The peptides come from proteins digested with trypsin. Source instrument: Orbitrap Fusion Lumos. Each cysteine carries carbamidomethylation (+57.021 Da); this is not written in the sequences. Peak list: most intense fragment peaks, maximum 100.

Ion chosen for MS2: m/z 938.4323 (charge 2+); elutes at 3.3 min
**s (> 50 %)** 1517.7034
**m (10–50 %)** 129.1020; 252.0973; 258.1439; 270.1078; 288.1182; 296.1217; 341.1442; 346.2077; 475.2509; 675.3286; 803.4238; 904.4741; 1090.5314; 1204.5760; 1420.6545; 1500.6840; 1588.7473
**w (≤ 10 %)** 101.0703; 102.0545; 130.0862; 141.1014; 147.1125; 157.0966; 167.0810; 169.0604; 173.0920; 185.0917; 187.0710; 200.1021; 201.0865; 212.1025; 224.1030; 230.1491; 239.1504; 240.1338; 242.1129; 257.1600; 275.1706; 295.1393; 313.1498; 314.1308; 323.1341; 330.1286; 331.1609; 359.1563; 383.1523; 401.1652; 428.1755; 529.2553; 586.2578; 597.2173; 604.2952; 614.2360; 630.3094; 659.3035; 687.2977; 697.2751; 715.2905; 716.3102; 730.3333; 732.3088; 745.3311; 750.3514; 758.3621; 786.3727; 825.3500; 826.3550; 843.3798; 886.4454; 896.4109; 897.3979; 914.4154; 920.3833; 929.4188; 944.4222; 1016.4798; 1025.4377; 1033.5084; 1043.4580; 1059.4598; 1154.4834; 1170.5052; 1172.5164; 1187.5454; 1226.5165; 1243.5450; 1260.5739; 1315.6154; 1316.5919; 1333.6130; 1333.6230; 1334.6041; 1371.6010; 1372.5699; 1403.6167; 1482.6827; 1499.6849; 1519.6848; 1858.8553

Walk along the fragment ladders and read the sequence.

Since the precursor at m/z 938.4323 has charge 2+, its neutral mass is 1874.850 Da.

For the y series, read from the C-terminus and start from water plus a proton (19.018):
y1 147.1125: +128.0947 = K
y2 275.1706: +128.0581 = Q
y3 346.2077: +71.0371 = A
y4 475.2509: +129.0432 = E
y5 604.2952: +129.0443 = E
y6 675.3286: +71.0334 = A
y7 803.4238: +128.0952 = K
y8 904.4741: +101.0503 = T
y9 1033.5084: +129.0343 = E
y10 1090.5314: +57.0230 = G
y11 1204.5760: +114.0446 = N
y12 1333.6230: +129.0470 = E
y13 1420.6545: +87.0315 = S
y14 1517.7034: +97.0489 = P
y15 1588.7473: +71.0439 = A
Intact peptide (MH+) less the final y ion: 287.11 = a gap, perhaps T + W

b ions in order from the N-terminus, measured from a proton (1.007):
b ion 187.0710: +186.0637 = a gap, perhaps W, or A + D, or E + G
b ion 288.1182: +101.0472 = T
b ion 359.1563: +71.0381 = A

Result: (186.0637 Da)TAPSENGETKAEEAQK, incomplete where a mass is shown.

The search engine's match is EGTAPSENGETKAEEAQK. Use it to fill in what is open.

186.0637 Da is EG, whose residues add up to 186.064.
Calculated mass 1874.849 Da; observed 1874.850 Da.

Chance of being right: 99%
Assigned peaks: immonium Q at 101.0703, a1+ at 102.0545, y1-H2O+ at 129.1020, y1-NH3+ at 130.0862, y1+ at 147.1125, int PS-CO at 157.0966, int PS-H2O at 167.0810, b2-H2O+ at 169.0604, int TA at 173.0920, int PS at 185.0917, b2+ at 187.0710, int AQ at 200.1021, int AE at 201.0865, int TK at 230.1491, y2-H2O+ at 257.1600, y2-NH3+ at 258.1439, b3-H2O+ at 270.1078, y2+ at 275.1706, b3+ at 288.1182, int AEE at 330.1286, a4+ at 331.1609, b4-H2O+ at 341.1442, y3+ at 346.2077, b4+ at 359.1563, int AEEA at 401.1652, int PSEN at 428.1755, y4+ at 475.2509, y5+ at 604.2952, int PSENGE at 614.2360, y6+ at 675.3286, y14-H2O++ at 750.3514, y7+ at 803.4238, y8+ at 904.4741, precursor-H2O++ at 929.4188, y9-NH3+ at 1016.4798, y9+ at 1033.5084, y10+ at 1090.5314, y11-NH3+ at 1187.5454, y11+ at 1204.5760, y12-H2O+ at 1315.6154, y12-NH3+ at 1316.5919, y12+ at 1333.6230, y13-NH3+ at 1403.6167, y13+ at 1420.6545, y14-H2O+ at 1499.6849, y14-NH3+ at 1500.6840, y14+ at 1517.7034, y15+ at 1588.7473